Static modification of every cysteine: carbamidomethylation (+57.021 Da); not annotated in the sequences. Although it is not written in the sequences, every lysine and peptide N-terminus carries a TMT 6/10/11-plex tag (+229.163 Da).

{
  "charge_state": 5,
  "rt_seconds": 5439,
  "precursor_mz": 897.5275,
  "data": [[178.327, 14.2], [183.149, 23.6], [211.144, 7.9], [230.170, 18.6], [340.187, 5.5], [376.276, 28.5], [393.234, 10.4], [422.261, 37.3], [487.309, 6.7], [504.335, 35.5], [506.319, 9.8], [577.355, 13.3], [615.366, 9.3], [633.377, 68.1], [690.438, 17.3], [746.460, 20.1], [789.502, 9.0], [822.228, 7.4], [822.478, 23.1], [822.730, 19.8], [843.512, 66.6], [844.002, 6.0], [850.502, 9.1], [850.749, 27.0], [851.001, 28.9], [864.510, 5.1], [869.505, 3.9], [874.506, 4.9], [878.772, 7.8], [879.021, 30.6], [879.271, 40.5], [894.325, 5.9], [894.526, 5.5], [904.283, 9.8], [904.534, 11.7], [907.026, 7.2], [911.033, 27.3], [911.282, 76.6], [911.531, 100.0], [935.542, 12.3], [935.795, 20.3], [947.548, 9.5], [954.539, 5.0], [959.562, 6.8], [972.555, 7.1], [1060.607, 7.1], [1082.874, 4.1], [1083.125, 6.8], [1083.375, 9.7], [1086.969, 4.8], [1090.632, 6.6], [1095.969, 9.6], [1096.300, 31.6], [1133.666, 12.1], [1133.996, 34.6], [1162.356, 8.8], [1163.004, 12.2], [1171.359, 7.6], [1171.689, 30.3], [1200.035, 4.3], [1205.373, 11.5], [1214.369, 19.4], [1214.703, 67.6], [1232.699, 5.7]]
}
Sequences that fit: {"YIAIVSTTVETKEPEKEIRPALELLEPIEQK": "99%"}
Molecular formula: C193[13C]16H348N42[15N]4O60
Precursor mass error: -0.0 ppm
Matched intensity: 49%
Bond coverage: 16 of 30
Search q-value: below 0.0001
Organism: Homo sapiens
Assigned peaks:
230.170: cleaved tag
340.187: internal-LEP
376.276: y1
393.234: b1
422.261: y5++
487.309: y2-NH3
504.335: y2
506.319: b2
577.355: b3
615.366: y3-H2O
633.377: y3
690.438: b4
746.460: y4
789.502: b5
843.512: y5
869.505: b17+++
947.548: b13++
954.539: y6-H2O
972.555: y6
1060.607: b15++
1095.969: b23+++
1096.300: b23+++ M+1
1133.666: b24+++
1133.996: b24+++ M+1
1171.359: b25+++
1171.689: b25+++ M+1
1214.369: b26+++
1214.703: b26+++ M+1

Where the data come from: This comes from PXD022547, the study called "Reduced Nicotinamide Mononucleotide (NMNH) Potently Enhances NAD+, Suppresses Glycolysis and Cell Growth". Material from Homo sapiens was analysed. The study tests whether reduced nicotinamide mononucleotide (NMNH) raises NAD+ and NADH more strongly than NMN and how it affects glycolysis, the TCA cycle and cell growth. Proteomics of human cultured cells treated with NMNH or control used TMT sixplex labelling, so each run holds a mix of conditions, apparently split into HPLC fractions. Sample conditions: material: cultured cells. Digest: trypsin. Acquired on Orbitrap Fusion Lumos with HCD.